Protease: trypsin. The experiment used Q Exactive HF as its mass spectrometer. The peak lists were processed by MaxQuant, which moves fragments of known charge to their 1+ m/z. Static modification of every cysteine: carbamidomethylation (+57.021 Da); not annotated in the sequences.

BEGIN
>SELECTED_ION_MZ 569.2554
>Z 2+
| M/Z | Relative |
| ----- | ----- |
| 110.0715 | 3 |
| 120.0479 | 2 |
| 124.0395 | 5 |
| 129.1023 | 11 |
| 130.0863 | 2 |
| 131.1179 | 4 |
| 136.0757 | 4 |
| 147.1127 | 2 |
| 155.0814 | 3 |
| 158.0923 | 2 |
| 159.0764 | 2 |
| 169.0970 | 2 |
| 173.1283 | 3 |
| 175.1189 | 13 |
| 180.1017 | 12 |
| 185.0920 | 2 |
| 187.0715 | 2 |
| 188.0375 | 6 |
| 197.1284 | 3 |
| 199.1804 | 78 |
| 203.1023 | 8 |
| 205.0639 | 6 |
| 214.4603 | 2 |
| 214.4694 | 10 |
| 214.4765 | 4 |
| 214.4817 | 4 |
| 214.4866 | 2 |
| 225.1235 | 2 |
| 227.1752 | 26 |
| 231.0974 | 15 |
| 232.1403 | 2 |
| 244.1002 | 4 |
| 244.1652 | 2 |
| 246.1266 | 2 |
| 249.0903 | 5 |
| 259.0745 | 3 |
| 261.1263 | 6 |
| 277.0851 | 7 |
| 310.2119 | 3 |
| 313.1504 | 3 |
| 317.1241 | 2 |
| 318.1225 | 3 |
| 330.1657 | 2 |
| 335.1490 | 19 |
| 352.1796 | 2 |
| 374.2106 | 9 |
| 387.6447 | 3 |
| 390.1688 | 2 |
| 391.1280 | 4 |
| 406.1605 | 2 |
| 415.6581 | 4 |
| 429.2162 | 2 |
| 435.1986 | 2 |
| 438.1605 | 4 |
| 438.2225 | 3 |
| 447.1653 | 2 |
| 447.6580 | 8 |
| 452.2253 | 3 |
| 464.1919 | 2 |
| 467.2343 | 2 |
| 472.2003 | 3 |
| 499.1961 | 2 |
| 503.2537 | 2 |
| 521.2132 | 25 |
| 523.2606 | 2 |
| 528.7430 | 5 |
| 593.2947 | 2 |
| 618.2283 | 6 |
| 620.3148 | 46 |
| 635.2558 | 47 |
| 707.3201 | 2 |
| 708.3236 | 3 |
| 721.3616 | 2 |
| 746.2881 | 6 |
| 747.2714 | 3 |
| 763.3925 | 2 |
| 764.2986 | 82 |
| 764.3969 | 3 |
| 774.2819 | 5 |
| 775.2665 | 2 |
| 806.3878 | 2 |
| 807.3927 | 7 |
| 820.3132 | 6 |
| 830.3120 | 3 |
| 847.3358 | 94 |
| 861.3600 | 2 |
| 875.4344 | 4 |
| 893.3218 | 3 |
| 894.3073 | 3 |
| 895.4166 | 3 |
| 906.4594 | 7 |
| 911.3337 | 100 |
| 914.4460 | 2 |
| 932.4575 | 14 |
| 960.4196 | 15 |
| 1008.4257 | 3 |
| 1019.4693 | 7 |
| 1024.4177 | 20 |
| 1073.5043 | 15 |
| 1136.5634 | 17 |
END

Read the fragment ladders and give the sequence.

Since the precursor at m/z 569.2554 has charge 2+, its neutral mass is 1136.496 Da.

y series, C-terminal end first, starting from the mass of water plus a proton (19.018):
y1 175.1189: +156.1011 = R
y2 335.1490: +160.0301 = C(+57.02)
y3 464.1919: +129.0429 = E
y4 521.2132: +57.0213 = G
y5 635.2558: +114.0426 = N
y6 764.2986: +129.0428 = E
y7 911.3337: +147.0351 = M(+15.99)
y8 1024.4177: +113.0840 = L/I
Last y ion to MH+: 113.09 = L/I

The b ions, taken from the N-terminus, build up from a proton (1.007):
b2 227.1752: +226.1679 = maybe L/I + L/I
b3 374.2106: +147.0354 = M(+15.99)
b4 503.2537: +129.0431 = E

Matched peptide: LLM(+15.99)ENGECR. Calculated mass: 1136.495 Da. The masses do not tell L from I, so that choice is not read from the ladders.

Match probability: 99%
What each peak is: y(7) 911.3337, y(7)-CH4SO 847.3358, y(6) 764.2986, a(2) 199.1804, y(5) 635.2558, b(2) 227.1752, y(4) 521.2132, y(8) 1024.4177, y(2) 335.1490, y(8)-CH4SO 960.4196, y(1) 175.1189, b(3) 374.2106, y(7)-NH3^2 447.6580, M(+15.99)E internal 277.0851, y(6)-H2O 746.2881, y(5)-NH3 618.2283, LM(+15.99) internal 261.1263, M(+15.99)E-CO internal 249.0903, M(+15.99)EN internal 391.1280, y(6)-NH3 747.2714, y(7)-NH3 894.3073, b(3)-CH4SO 310.2119, y(7)-H2O 893.3218, M(+15.99)E-H2O internal 259.0745, y(2)-NH3 318.1225, y(3)-NH3 447.1653, GE internal 187.0715, y(3) 464.1919, GE-CO internal 159.0764, y(1)-NH3 158.0923, LM(+15.99)E internal 390.1688, b(4) 503.2537